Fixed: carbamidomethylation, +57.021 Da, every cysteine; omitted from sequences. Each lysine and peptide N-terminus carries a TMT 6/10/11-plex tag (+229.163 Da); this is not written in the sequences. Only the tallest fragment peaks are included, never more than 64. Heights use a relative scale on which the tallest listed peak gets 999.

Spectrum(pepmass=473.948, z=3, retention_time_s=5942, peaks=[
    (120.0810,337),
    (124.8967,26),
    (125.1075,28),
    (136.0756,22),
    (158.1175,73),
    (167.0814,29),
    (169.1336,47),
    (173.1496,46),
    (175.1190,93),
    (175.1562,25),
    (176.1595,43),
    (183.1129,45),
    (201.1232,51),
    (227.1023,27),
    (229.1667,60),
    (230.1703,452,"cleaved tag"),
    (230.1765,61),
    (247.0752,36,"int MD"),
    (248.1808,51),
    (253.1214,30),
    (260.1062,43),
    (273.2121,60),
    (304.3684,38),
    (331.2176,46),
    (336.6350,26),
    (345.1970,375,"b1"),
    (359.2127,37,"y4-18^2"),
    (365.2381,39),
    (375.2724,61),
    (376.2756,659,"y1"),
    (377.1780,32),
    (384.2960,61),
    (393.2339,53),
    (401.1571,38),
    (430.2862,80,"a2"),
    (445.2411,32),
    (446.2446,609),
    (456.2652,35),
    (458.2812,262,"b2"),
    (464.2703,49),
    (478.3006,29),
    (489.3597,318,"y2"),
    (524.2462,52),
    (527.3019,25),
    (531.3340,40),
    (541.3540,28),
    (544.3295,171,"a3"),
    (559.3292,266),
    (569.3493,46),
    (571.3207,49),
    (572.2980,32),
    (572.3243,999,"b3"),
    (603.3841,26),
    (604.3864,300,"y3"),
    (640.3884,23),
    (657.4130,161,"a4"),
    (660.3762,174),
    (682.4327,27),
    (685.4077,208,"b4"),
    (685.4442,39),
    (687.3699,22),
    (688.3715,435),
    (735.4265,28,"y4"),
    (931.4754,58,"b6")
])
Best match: DLNLMDIK (confidence 70%) / DLNIMDIK (confidence 25%)
Measured neutral mass: 1418.822 Da

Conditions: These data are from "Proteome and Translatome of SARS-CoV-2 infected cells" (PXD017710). Sample from Homo sapiens. The protein sample was treated with trypsin for digestion. Acquisition: HCD on Q Exactive HF.